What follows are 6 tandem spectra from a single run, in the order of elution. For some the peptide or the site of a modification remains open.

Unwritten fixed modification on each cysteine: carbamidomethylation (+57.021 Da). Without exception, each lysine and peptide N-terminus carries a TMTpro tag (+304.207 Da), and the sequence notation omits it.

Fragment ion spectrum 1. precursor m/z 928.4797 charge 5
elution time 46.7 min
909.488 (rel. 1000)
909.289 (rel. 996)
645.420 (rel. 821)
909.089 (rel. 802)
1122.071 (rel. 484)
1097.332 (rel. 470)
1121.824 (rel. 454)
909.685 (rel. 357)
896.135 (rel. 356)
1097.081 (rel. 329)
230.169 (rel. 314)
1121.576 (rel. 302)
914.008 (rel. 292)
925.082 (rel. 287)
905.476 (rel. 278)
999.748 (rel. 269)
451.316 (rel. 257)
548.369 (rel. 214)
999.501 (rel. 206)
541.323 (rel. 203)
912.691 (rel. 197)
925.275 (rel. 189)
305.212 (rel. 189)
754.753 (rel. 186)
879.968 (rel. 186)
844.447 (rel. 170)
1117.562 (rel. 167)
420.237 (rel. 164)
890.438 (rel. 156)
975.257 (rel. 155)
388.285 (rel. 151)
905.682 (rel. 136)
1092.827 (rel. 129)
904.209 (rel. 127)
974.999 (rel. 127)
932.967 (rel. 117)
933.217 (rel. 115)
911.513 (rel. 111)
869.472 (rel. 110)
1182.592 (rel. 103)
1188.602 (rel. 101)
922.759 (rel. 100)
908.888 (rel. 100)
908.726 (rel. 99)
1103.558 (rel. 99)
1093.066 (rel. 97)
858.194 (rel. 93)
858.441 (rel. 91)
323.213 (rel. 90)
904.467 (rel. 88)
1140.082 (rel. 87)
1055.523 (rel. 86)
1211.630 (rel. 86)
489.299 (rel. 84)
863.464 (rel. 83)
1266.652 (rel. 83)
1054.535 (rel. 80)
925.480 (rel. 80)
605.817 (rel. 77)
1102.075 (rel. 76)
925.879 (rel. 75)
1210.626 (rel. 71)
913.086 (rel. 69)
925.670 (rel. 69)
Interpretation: DAASKPSGEGSFSKPGDGGS(ph)PSKPSDHEPPK (70%); alternatively DAASKPS(ph)GEGSFSKPGDGGSPSKPSDHEPPK (5%); alternatively DAASKPSGEGS(ph)FSKPGDGGSPSKPSDHEPPK (5%)
The site of the modification is ambiguous.
Peak assignments under the best match:
y1: 451.316
y2: 548.369
y3: 645.420
y3²⁺: 323.213
y5: 911.513
y8: 1210.626
y8²⁺: 605.817
y11²⁺: 914.008
y14²⁺: 1054.535
b1: 420.237
b5²⁺: 541.323
b14³⁺: 754.753
b17³⁺: 844.447
b18³⁺: 863.464
b22³⁺: 999.501
y17-H3PO4²⁺: 1140.082
precursor-H3PO4⁵⁺: 908.888
precursor-NH3⁵⁺: 925.082
cleaved tag: 305.212
y8 13C: 1211.630

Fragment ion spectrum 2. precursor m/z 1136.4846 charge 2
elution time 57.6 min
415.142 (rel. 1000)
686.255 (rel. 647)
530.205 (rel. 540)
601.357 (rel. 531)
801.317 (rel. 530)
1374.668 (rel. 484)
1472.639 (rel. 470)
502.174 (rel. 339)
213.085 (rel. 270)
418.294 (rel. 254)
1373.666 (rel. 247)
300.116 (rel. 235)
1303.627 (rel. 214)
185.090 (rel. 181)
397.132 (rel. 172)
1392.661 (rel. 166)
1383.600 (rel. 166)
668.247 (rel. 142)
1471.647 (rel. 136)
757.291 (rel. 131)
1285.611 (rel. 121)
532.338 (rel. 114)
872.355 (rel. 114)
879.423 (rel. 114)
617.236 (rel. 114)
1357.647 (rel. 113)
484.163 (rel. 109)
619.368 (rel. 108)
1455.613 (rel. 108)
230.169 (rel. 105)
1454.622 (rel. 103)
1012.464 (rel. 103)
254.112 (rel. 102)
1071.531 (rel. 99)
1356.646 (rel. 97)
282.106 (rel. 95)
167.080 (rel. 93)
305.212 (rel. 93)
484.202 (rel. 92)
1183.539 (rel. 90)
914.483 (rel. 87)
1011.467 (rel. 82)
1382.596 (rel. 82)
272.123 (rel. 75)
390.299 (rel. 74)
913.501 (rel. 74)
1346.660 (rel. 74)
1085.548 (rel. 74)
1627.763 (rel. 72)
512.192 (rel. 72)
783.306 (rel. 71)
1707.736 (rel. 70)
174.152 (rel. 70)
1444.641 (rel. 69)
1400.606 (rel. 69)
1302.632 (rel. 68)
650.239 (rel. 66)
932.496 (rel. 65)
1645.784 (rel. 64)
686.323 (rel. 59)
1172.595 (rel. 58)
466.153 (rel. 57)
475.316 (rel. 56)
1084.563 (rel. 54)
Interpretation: LGGS(ph)PTNGNSMAPSSPDSDP (70%); alternatively LGGSPT(ph)NGNSMAPSSPDSDP (20%); alternatively LGGSPTNGNS(ph)MAPSSPDSDP (5%)
The site of the modification is ambiguous.
Peak assignments under the best match:
y5: 530.205
y6: 617.236
y8: 801.317
y9: 872.355
b1: 418.294
b2: 475.316
b3: 532.338
b7: 1011.467
b11: 1400.606
b12: 1471.647
y2-H2O: 213.085
y3-H2O: 300.116
y4-H2O: 415.142
y5-H2O: 512.192
y7-H2O: 686.255
y8-H2O: 783.306
b4-H3PO4: 601.357
b6-H2O: 879.423
b7-H3PO4: 913.501
b9-H3PO4: 1084.563
b11-H3PO4: 1302.632
b11-H2O: 1382.596
b12-H3PO4: 1373.666
b12-NH3: 1454.622
a1: 390.299
internal PS-H2O: 167.080
internal PS: 185.090
internal PSS-H2O: 254.112
internal PSS: 272.123
internal PSSPD: 484.202
cleaved tag: 305.212
b7 13C: 1012.464

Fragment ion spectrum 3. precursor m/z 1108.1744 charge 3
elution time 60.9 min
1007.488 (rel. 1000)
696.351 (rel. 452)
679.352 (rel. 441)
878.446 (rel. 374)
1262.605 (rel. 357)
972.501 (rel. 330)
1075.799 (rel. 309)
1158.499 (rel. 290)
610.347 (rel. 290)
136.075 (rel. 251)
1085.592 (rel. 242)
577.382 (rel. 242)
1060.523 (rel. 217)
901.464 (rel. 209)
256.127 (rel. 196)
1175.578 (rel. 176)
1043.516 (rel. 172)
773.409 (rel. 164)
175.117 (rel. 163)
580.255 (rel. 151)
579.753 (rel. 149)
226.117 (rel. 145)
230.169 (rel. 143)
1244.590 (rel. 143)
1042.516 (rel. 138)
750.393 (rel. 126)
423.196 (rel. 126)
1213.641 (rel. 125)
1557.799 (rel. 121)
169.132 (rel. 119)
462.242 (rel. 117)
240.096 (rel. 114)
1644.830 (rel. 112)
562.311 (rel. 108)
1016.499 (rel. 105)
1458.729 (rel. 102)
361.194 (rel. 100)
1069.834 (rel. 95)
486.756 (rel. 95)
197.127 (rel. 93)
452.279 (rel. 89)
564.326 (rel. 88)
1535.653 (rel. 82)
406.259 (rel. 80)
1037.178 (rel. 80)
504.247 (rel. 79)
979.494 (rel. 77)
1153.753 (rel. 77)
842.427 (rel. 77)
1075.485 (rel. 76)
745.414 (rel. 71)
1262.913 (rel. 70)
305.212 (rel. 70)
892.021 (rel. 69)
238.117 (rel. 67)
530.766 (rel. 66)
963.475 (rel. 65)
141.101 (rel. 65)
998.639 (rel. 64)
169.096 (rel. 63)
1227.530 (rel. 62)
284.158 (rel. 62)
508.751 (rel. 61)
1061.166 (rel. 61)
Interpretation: TSADAQEPASPVVSPQQS(ph)PPTS(ph)PHTWR (90%); alternatively TSADAQEPASPVVSPQQS(ph)PPT(ph)SPHTWR (5%)
The site of the modification is ambiguous.
Peak assignments under the best match:
y1: 175.117
y2: 361.194
y3: 462.242
y5: 696.351
y9: 1158.499
y9²⁺: 579.753
b1: 406.259
b3: 564.326
b4: 679.352
b5: 750.393
b6: 878.446
b7: 1007.488
b9: 1175.578
b10: 1262.605
b12: 1458.729
b13: 1557.799
b14: 1644.830
y8-H3PO4: 963.475
y9-H3PO4: 1060.523
y9-H3PO4²⁺: 530.766
y10-H3PO4: 1227.530
b10-H2O: 1244.590
a7: 979.494
internal PA-CO: 141.101
internal PA: 169.096
internal PV-CO: 169.132
internal PV: 197.127
internal PQ: 226.117
internal PAS-H2O: 238.117
internal PAS: 256.127
internal SPV: 284.158
cleaved tag: 305.212
y9²⁺ 13C: 580.255

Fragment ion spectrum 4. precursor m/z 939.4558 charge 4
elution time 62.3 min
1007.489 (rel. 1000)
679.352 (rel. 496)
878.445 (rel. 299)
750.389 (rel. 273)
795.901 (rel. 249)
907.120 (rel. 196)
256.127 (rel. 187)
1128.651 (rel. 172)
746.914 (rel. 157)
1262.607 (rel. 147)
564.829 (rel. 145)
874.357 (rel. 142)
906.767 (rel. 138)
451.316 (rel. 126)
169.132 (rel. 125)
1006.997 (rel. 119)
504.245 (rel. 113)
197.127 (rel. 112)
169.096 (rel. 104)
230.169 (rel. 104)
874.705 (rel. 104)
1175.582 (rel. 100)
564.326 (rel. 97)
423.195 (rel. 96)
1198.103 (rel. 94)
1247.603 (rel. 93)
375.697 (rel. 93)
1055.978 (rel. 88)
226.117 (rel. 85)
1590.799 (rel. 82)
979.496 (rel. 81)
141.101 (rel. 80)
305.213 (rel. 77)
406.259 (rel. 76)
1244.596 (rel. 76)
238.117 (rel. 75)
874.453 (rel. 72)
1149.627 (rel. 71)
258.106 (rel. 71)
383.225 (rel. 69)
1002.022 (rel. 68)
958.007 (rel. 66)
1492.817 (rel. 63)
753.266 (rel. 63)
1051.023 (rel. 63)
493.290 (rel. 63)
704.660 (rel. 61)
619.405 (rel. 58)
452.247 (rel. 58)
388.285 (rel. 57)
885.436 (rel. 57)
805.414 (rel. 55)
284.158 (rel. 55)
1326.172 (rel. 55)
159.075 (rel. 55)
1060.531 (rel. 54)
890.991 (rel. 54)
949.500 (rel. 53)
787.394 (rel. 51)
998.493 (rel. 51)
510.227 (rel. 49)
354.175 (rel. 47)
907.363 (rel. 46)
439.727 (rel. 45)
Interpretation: TSADAQEPASPVVSPQQS(ph)PPTS(ph)PHTWRK (80%); alternatively TSADAQEPASPVVSPQQS(ph)PPT(ph)SPHTWRK (5%)
The site of the modification is ambiguous.
Peak assignments under the best match:
y1: 451.316
y6: 1128.651
y6²⁺: 564.829
y10: 1590.799
y10²⁺: 795.901
y14²⁺: 1055.978
b1: 406.259
b2: 493.290
b3: 564.326
b4: 679.352
b5: 750.389
b6: 878.445
b7: 1007.489
b9: 1175.582
b10: 1262.607
y10-H3PO4: 1492.817
y10-H3PO4²⁺: 746.914
y10-NH3²⁺: 787.394
y14-H3PO4²⁺: 1006.997
y18-H3PO4²⁺: 1198.103
b10-H2O: 1244.596
a7: 979.496
internal PA-CO: 141.101
internal SA: 159.075
internal PA: 169.096
internal PV-CO: 169.132
internal PV: 197.127
internal PQ: 226.117
internal PAS-H2O: 238.117
internal PAS: 256.127
internal QE: 258.106
internal SPV: 284.158
internal PQQ: 354.175
internal SPVV: 383.225
internal PASPV: 452.247
cleaved tag: 305.213

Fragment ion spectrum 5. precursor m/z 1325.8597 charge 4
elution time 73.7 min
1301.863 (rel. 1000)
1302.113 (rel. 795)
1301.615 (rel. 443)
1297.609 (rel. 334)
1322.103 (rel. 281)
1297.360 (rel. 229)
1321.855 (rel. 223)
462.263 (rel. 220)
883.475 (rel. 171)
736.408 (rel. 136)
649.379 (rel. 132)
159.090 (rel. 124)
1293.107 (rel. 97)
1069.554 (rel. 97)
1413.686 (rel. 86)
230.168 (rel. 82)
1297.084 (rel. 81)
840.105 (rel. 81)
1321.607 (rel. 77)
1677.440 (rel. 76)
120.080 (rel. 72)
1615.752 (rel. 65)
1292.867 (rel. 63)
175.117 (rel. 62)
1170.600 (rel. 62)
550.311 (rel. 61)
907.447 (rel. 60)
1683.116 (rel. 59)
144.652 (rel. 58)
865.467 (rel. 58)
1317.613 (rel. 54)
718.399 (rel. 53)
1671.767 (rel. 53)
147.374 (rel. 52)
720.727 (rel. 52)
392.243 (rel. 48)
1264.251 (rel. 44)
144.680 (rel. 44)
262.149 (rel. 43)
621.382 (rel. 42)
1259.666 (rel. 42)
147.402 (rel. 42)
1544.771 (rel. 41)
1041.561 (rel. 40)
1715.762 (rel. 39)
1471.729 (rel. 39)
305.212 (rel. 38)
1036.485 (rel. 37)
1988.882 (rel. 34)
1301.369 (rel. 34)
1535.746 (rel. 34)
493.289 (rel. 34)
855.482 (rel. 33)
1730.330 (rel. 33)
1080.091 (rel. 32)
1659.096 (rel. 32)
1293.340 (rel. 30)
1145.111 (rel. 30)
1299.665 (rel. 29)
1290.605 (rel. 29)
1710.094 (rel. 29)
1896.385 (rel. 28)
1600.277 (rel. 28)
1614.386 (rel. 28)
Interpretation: STGVSFWTQDSDENEQEQQS(ph)DTEEGSNKKETQTDSISR (65%); alternatively STGVSFWTQDS(ph)DENEQEQQSDTEEGSNKKETQTDSISR (15%); alternatively STGVSFWTQDSDENEQEQQSDT(ph)EEGSNKKETQTDSISR (5%)
The site of the modification is ambiguous.
Peak assignments under the best match:
y1: 175.117
y2: 262.149
y4: 462.263
y8: 907.447
y9: 1036.485
y14²⁺: 1080.091
y17²⁺: 1259.666
y17³⁺: 840.105
b1: 392.243
b2: 493.289
b3: 550.311
b4: 649.379
b5: 736.408
b6: 883.475
b7: 1069.554
b8: 1170.600
b10: 1413.686
b12: 1615.752
b5-H2O: 718.399
b6-H2O: 865.467
a4: 621.382
a6: 855.482
a7: 1041.561
precursor-H3PO4⁴⁺: 1301.369
precursor-NH3⁴⁺: 1321.607
imm. F: 120.080
imm. W: 159.090
cleaved tag: 305.212
precursor-NH3⁴⁺ 13C: 1321.855
precursor-NH3⁴⁺ 13C2: 1322.103

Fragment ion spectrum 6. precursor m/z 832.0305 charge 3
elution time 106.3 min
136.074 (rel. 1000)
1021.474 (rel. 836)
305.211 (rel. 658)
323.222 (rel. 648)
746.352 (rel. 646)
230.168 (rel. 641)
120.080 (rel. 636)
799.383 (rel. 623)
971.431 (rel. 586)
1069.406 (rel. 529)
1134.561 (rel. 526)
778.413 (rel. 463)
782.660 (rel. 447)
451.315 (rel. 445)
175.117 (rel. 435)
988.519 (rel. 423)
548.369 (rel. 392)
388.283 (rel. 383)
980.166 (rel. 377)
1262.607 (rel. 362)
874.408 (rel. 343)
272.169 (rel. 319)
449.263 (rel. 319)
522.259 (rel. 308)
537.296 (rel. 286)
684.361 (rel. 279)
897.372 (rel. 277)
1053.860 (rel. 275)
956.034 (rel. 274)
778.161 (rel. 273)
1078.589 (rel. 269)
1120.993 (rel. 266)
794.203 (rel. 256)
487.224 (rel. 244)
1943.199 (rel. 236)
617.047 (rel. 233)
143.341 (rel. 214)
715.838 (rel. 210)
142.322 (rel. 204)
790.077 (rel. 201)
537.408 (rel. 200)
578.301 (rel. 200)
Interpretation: YS(ph)FDGDYGALFQSHSYPR (99%)
Peak assignments:
y1: 175.117
y2: 272.169
y4: 522.259
y6: 746.352
y7: 874.408
y8: 1021.474
y9: 1134.561
y11: 1262.607
b4: 897.372
b6: 1069.406
b2-H3PO4: 537.296
b3-H3PO4: 684.361
b6-H3PO4: 971.431
precursor-H3PO4³⁺: 799.383
imm. F: 120.080
imm. Y: 136.074
cleaved tag: 305.211

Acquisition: The study covers Homo sapiens and Bos taurus. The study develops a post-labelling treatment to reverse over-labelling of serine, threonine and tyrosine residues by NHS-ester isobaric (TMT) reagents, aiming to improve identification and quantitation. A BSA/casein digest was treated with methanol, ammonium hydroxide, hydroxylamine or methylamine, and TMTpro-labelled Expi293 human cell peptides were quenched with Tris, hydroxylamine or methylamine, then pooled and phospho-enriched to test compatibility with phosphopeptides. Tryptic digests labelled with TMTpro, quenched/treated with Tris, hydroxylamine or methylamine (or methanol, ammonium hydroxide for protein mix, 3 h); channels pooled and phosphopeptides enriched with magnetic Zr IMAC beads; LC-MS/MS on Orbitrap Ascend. The peptides come from proteins digested with trypsin. Instrument: Orbitrap Ascend, HCD.